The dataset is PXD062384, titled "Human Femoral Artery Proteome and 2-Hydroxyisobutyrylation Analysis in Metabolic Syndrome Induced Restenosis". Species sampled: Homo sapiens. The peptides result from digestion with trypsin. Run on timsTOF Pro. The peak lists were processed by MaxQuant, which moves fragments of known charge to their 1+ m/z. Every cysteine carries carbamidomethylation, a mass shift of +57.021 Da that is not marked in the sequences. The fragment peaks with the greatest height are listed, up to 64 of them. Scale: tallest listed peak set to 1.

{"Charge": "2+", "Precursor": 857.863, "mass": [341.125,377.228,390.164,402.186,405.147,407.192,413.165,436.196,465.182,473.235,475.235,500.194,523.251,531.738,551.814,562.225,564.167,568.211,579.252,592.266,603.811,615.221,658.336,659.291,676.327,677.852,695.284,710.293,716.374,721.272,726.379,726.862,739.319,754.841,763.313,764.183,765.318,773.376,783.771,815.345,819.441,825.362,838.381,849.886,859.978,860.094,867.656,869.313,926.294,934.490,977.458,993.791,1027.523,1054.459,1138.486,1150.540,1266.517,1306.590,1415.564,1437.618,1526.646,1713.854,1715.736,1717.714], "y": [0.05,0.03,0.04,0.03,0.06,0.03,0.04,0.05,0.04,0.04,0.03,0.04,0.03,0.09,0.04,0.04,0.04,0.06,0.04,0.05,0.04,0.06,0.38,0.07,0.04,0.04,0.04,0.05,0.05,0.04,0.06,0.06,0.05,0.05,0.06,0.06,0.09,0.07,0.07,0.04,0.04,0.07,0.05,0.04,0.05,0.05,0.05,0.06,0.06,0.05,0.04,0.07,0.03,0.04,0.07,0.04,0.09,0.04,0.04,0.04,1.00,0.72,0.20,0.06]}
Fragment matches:
m/z 658.336: y6
m/z 773.376: y7 +D
m/z 977.458: y9 +GF
m/z 1266.517: y11 +EC
m/z 1526.646: y13 +PY
Sequence: STPYECGFDPMSPAR
Match probability: 90%
Also possible: none in contention
Modifications: only the fixed ones
Chemical formula: C73H107N19O25S2
Monoisotopic mass: 1713.7127 Da
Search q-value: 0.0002
Protein match: NADH-ubiquinone oxidoreductase chain 3 (MT-ND3, P03897)
Measured neutral mass: 1713.711 Da
Stretches of unproven order: S1-T2, P3-Y4, E5-C6, G7-F8, P10-R15